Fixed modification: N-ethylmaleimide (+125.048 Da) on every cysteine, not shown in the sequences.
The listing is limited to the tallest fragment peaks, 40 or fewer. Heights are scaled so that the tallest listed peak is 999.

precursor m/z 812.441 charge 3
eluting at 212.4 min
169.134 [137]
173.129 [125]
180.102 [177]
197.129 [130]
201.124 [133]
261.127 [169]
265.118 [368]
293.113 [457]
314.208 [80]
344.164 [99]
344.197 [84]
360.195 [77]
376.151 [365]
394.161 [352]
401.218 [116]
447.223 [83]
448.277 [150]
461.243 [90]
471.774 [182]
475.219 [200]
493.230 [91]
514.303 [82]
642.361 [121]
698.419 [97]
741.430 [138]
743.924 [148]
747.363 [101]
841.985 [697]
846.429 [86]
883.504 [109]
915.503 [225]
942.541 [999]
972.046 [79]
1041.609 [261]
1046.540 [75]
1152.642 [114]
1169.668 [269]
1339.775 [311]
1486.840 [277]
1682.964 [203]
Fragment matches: 448.277 is y4 | 698.419 is y6 | 942.541 is y8 | 471.774 is y8^2 | 1041.609 is y9 | 1169.668 is y10 | 1339.775 is y12 | 1486.840 is y13 | 743.924 is y13^2 | 1682.964 is y15 | 841.985 is y15^2 | 915.503 is y16^2 | 972.046 is y17^2 | 293.113 is b2 | 394.161 is b3 | 493.230 is b4 | 1152.642 is y10-NH3 | 883.504 is y16-CH4SO^2 | 376.151 is b3-H2O | 475.219 is b4-H2O | 265.118 is a2 | 169.134 is internal-PV-CO | 173.129 is internal-TV-CO | 197.129 is internal-PV | 201.124 is internal-TV | 261.127 is internal-IM(+15.99) | 314.208 is internal-TVI | 344.164 is internal-M(+15.99)PV | 344.197 is internal-PVF | 360.195 is internal-VIM(+15.99) | 401.218 is internal-PVFG | 461.243 is internal-TVIM(+15.99) | 514.303 is internal-PVFGI | 642.361 is internal-PVFGIQ
Top candidate: YETVIM(+15.99)PVFGIQVPFHISTIK [very strong, 99%]
Mods: oxidation on M6
Elemental formula: C116H179N25O30S
Share of listed intensity explained: 92%
Backbone bonds with an ion: 12 of 20
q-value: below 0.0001
Residues whose order the peaks leave open: Y1-E2, P7-V8, G10-I11, P14-F15, H16-I17, S18-K21

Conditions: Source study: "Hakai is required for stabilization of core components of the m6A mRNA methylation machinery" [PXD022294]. The sample comes from Drosophila melanogaster. Sample conditions: strain: S2R+; material: cells; genotype: control knockdown (lacZ dsRNA). Cleaved with trypsin. Spectra were acquired by HCD fragmentation; the instrument was Q Exactive Plus.